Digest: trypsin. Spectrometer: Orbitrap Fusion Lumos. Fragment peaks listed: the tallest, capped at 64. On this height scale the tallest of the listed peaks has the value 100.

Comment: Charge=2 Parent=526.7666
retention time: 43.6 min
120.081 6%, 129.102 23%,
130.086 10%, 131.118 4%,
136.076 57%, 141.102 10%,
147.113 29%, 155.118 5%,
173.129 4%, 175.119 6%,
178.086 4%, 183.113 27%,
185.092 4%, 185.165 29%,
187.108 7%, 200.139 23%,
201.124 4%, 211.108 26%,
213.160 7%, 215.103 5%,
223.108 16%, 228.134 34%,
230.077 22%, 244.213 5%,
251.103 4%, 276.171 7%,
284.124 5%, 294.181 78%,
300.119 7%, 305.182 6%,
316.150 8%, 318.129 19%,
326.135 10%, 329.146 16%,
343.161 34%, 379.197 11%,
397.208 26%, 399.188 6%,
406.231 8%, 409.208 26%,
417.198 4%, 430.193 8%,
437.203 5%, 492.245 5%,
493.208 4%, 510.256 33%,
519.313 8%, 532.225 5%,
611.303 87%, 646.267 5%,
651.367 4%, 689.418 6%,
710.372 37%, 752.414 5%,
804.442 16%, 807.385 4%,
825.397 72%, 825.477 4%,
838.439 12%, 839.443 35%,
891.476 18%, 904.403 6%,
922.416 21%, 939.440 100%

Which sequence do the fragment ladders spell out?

Charge 2+ and m/z 526.7666 put the neutral mass of the precursor at 1051.519 Da.

y ions read from the C-terminal end; the starting point is water plus a proton (19.018):
y1 147.113: +128.095 = K
y2 294.181: +147.068 = F
y3 409.208: +115.027 = D
y4 510.256: +101.048 = T
y5 611.303: +101.047 = T
y6 710.372: +99.069 = V
y7 825.397: +115.025 = D
y8 939.440: +114.043 = N
Subtract the last y ion from the whole peptide (MH+): 113.09 = L/I

Start at 1.007 (a proton) and follow the b series from the N-terminus:
b2 228.134: +227.127 = a gap, perhaps A + R, or L/I + N, or Q + V
b3 343.161: +115.027 = D

The assignment is INDVTTDFK, and calculation gives its mass as 1051.519 Da. Telling L from I takes more than these masses.

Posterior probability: 99%
Ion assignments: y8 at 939.440, y5 at 611.303, y2 at 294.181, y7 at 825.397, y6 at 710.372, b2 at 228.134, b3 at 343.161, y4 at 510.256, y1 at 147.113, int(VT-H2O) at 183.113, b2-NH3 at 211.108, y3 at 409.208, a2 at 200.139, y1-H2O at 129.102, int(ND) at 230.077, y8-NH3 at 922.416, int(TTD) at 318.129, int(NDV) at 329.146, b3-NH3 at 326.135, y1-NH3 at 130.086, int(NDVT) at 430.193, int(DVT) at 316.150, int(DV-CO) at 187.108, int(TTD-H2O) at 300.119, y2-H2O at 276.171, imm F at 120.081, int(DV) at 215.103, y4-H2O at 492.245, int(DVTT) at 417.198, y7-H2O at 807.385, int(VT-CO) at 173.129, int(VT) at 201.124